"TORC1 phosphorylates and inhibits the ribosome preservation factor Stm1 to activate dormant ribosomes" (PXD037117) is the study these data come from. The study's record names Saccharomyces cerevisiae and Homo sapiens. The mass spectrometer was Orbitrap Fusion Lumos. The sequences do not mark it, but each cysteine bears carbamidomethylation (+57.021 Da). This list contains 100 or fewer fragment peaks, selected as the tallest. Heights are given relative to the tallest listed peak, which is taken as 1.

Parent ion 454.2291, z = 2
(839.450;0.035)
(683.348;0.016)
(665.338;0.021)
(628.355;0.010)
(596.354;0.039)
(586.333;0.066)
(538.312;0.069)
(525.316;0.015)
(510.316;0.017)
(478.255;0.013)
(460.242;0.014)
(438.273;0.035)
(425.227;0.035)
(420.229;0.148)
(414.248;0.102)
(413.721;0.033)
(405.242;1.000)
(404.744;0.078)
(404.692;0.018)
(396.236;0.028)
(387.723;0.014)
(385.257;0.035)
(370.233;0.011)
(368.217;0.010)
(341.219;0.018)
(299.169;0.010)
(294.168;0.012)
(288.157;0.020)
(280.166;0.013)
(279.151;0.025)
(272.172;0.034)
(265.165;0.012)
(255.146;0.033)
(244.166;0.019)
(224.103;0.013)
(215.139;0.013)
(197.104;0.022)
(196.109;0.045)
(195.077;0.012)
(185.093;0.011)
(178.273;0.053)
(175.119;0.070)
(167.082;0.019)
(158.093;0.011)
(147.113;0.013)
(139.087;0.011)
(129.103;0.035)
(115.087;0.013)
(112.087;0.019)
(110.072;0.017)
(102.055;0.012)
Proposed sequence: GRAGT[Phospho]LPR
Confidence: almost certain, 99%
Chemical formula: C34H63N14O13P; Monoisotopic mass: 906.4437 Da; Share of listed intensity explained: 57%; Neutral mass: 906.444 Da
Labelled peaks:
immonium R-NH3	112.087
y(1)-NH3	158.093
y(1)	175.119
b(2)-NH3	197.104
y(2)-NH3	255.146
y(2)	272.172
y(3)-NH3	368.217
y(3)	385.257
precursor-H3PO4++	405.242
b(5)-H3PO4	425.227
y(5)-H3PO4	525.316
b(6)-H3PO4	538.312
y(6)-H3PO4	596.354